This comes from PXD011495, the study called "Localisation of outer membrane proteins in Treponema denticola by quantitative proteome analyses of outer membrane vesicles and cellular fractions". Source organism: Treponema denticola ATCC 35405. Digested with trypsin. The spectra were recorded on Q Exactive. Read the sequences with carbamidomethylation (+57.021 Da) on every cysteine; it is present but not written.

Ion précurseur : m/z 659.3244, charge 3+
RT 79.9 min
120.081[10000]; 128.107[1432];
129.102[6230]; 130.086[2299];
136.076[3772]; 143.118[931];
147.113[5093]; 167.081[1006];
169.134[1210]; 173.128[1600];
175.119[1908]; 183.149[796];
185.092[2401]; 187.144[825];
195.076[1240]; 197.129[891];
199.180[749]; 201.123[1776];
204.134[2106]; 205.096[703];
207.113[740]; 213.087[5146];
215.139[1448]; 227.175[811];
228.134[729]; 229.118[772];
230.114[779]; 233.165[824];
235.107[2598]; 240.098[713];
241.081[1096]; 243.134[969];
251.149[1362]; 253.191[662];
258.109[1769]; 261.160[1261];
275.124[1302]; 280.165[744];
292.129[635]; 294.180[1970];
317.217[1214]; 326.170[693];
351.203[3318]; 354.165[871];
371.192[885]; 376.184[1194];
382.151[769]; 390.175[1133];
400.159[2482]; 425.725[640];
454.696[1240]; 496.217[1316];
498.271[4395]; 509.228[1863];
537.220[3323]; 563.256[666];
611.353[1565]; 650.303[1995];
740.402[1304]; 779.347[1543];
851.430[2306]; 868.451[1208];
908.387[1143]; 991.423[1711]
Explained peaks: 147.11 = y1; 294.18 = y2; 351.20 = y3; 498.27 = y4; 611.35 = y5; 740.40 = y6; 868.45 = y7; 400.16 = b3; 537.22 = b4; 650.30 = b5; 779.35 = b6; 390.18 = b6^2; 908.39 = b7; 454.70 = b7^2; 129.10 = y1-18; 130.09 = y1-17; 851.43 = y7-17; 425.73 = y7-18^2; 382.15 = b3-18; 991.42 = b8-18; 496.22 = b8-18^2; 235.11 = a2; 509.23 = a4; 173.13 = internal-TV-28; 201.12 = internal-TV; 205.10 = internal-FG; 215.14 = internal-LE-28; 228.13 = internal-VQ; 230.11 = internal-QE-28; 233.17 = internal-IF-28; 240.10 = internal-QE-18; 243.13 = internal-LE; 251.15 = internal-HL; 258.11 = internal-QE; 261.16 = internal-IF; 275.12 = internal-HH; 371.19 = internal-QEI; 120.08 = Imm-F
Candidates, best first:
1) N[Deamidated]FHHLEETVQEIFGFK [98%]
PTMs: deamidation on N1
Elemental formula: C92H130N22O27
Monoisotopic mass: 1974.9476 Da
Intensity explained: 69%
Backbone bonds with an ion: 12 of 15
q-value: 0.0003
Observed mass: 1974.951 Da
Order not shown by the fragments: N1-H3, T8-V9